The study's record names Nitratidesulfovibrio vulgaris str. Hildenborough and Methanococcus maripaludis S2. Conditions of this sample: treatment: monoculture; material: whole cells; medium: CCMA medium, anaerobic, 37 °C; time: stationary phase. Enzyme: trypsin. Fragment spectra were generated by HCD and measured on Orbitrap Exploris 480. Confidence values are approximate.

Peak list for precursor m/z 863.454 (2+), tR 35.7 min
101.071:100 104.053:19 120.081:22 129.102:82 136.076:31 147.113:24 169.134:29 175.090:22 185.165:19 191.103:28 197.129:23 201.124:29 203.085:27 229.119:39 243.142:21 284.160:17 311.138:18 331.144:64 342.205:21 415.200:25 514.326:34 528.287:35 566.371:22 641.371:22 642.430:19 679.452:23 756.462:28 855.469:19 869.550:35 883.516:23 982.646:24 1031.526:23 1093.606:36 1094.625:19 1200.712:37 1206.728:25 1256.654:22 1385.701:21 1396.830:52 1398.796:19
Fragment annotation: 1031.53 = y(8); 311.14 = b(2); 120.08 = Imm-F; 136.08 = Imm-Y
Proposed sequence: FYLLSANKAWEDLR [weak]
Precursor neutral mass: 1724.893 Da